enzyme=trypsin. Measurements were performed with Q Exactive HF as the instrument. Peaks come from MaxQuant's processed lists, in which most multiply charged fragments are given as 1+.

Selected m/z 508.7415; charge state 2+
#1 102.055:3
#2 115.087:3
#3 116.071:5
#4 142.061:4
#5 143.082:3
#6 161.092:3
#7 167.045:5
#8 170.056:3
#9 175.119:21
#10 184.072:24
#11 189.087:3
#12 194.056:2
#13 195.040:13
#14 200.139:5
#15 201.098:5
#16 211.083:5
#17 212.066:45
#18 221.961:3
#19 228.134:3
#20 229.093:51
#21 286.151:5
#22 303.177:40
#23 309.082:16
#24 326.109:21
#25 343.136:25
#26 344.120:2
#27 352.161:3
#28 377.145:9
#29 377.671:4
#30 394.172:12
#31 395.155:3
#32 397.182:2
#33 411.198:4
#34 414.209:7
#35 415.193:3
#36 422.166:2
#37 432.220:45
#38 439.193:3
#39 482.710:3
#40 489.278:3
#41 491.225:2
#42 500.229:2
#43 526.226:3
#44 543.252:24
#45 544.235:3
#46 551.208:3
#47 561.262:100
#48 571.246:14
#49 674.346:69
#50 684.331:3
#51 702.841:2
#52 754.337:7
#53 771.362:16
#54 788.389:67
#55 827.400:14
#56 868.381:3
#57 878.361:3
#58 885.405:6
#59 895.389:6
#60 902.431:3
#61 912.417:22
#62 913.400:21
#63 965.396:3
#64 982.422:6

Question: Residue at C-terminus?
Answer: Arginine, i.e. R.

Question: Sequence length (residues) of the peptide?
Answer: Number of residues: 8.

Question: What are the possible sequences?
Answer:
* NNNIEEQR - almost certain

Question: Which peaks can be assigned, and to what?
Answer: y4 (561.262) | y5 (674.346) | y6 (788.389) | b2 (229.093) | b2-NH3 (212.066) | y3 (432.220) | y2 (303.177) | b3 (343.136) | y4-H2O (543.252) | y1 (175.119) | b3-NH3 (326.109) | y6-NH3 (771.362) | y3-H2O (414.209) | y7-NH3 (885.405) | y2-NH3 (286.151) | a2 (201.098) | internal NI-CO (200.139) | b2-H2O (211.083) | internal NI (228.134) | b4-NH3 (439.193) | y4-NH3 (544.235) | y3-NH3 (415.193) | y7 (902.431) | imm E (102.055) | precursor-NH3++ (500.229)

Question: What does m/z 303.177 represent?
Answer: What appears at m/z 303.177 is y2, namely the last 2 residues (QR), charge 1+.

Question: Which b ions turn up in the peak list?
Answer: b2 and b3.

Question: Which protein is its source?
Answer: Dynamin-1-like protein (DNM1L, O00429), residues 509 to 516.